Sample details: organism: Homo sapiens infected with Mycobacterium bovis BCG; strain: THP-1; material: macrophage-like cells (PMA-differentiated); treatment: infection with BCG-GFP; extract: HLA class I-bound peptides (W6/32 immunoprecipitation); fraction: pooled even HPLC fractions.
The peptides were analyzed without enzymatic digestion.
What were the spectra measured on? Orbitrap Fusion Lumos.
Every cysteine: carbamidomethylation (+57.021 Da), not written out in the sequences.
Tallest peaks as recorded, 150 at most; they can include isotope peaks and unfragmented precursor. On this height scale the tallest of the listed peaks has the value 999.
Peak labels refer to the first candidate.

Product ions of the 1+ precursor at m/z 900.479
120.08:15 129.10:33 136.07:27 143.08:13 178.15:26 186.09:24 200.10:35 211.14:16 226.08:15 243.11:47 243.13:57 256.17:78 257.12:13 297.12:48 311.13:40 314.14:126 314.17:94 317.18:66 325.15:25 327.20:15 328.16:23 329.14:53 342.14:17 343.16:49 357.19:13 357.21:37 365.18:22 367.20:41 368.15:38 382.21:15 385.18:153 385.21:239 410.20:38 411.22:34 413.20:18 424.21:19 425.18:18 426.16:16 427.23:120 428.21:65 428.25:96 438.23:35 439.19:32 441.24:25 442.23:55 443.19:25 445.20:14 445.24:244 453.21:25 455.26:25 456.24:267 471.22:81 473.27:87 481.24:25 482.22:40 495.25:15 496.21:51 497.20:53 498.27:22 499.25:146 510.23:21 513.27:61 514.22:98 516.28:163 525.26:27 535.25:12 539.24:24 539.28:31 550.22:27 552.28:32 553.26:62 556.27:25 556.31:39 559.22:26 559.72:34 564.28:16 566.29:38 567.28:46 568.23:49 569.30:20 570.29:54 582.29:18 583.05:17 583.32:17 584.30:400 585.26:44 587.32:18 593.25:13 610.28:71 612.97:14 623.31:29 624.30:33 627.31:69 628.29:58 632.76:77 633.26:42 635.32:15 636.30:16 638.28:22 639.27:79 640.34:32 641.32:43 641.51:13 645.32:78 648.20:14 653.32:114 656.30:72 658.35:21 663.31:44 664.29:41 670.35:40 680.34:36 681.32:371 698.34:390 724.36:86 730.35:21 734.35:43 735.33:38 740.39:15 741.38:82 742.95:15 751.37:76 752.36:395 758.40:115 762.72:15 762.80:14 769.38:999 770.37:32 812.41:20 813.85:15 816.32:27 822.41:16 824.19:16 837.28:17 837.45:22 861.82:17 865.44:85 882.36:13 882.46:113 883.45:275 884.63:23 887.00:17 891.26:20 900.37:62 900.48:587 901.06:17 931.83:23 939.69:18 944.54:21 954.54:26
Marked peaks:
317.18,y3
445.24,y4
516.28,y5
645.32,y6
758.40,y7
143.08,b2
256.17,b3
385.21,b4
456.24,b5
584.30,b6
698.34,b7
769.38,b8
427.23,y4-H2O
428.21,y4-NH3
499.25,y5-NH3
627.31,y6-H2O
628.29,y6-NH3
740.39,y7-H2O
812.41,y8-NH3
367.20,b4-H2O
438.23,b5-H2O
566.29,b6-H2O
567.28,b6-NH3
680.34,b7-H2O
681.32,b7-NH3
751.37,b8-H2O
752.36,b8-NH3
357.21,a4
428.25,a5
556.31,a6
670.35,a7
741.38,a8
882.46,parent-H2O
883.45,parent-NH3
900.48,parent
186.09,internal NA
200.10,internal AQ
243.11,internal QN
243.13,internal LE
311.13,internal EAQ-H2O
314.14,internal AQN
314.17,internal ALE
329.14,internal EAQ
385.18,internal AQNA
442.23,internal LEAQ
443.19,internal EAQN
Peptide: AALEAQNAL
Estimated probability: 0.99
Modifications: none | Elemental formula: C38H65N11O14 | Monoisotopic mass: 899.4712 Da | Explained intensity: 67% | Bond coverage: 7 of 8 | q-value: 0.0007 | Order not fixed by the main ion series: none